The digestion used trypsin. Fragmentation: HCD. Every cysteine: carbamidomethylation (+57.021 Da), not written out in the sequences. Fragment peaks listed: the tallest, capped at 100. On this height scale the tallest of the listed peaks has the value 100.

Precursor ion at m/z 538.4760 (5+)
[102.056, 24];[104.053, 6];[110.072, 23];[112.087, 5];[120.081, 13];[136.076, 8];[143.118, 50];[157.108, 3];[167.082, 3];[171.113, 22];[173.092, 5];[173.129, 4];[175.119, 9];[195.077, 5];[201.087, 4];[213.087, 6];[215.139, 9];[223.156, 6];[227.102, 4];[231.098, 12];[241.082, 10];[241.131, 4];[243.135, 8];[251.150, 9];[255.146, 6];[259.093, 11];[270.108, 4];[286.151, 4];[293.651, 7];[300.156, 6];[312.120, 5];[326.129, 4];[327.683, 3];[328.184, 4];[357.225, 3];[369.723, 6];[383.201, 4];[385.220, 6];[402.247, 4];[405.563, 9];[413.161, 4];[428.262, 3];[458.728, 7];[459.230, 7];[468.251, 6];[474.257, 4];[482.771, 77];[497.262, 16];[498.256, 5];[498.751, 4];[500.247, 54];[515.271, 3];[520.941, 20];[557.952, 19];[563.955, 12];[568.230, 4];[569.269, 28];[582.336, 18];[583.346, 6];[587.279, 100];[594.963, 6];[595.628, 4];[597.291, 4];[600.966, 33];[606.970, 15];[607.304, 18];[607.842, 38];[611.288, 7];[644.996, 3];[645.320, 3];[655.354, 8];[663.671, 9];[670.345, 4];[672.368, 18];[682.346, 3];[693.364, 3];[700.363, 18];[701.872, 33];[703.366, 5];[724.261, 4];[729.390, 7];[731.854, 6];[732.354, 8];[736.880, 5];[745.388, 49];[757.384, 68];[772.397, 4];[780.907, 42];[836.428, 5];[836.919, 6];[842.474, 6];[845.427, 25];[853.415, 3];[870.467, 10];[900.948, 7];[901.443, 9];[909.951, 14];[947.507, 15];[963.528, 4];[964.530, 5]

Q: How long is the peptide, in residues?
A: Peptide length = 25 residues.

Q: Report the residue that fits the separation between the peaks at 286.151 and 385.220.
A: A difference of 99.069 is observed; it matches valine (V), residue mass 99.068.

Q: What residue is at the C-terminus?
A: Arginine, R.

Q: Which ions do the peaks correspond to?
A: immonium E at 102.06, immonium M at 104.05, immonium H at 110.07, immonium R-NH3 at 112.09, int. IG-CO at 143.12, y1-H2O at 157.11, int. IG at 171.11, int. EA-CO at 173.09, y1 at 175.12, int. EA at 201.09, int. LE-CO at 215.14, int. HL-CO at 223.16, int. PE at 227.10, int. EE-CO at 231.10, int. EE-H2O at 241.08, int. LE at 243.14, int. HL at 251.15, y2-NH3 at 255.15, int. EE at 259.09, b2 at 286.15, int. GLE at 300.16, int. GMH at 326.13, a3 at 357.23, y7++ at 369.72, int. PER at 383.20, b3 at 385.22, y11+++ at 405.56, int. SGMH at 413.16, y13+++ at 468.25, y9-NH3++ at 474.26, y9++ at 482.77, y14+++ at 497.26, b4 at 500.25, y15+++ at 520.94, y16+++ at 563.96, b5-H2O at 569.27, y6 at 582.34, b5 at 587.28, y17+++ at 606.97, y17+++ isotope at 607.30, y11++ at 607.84, y19+++ at 663.67, a6 at 672.37, b6-H2O at 682.35, y13-NH3++ at 693.36, b6 at 700.36, y13++ at 701.87, a7 at 729.39, y14-NH3++ at 736.88, y14++ at 745.39, b7 at 757.38, y15-NH3++ at 772.40, y15++ at 780.91, y16-H2O++ at 836.43, y16-NH3++ at 836.92, a8 at 842.47, y16++ at 845.43, b8 at 870.47, y17-H2O++ at 900.95, y17-NH3++ at 901.44, y17++ at 909.95, y9-NH3 at 947.51, y9 at 964.53

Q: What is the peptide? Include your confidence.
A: REVDSIGLEEASGMHLPERPAAAPR
P(correct): 99%

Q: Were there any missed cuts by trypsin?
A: 1 missed, following R1.

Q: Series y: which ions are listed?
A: y1, y6, y7, y9, y11, y13, y14, y15, y16, y17 and y19.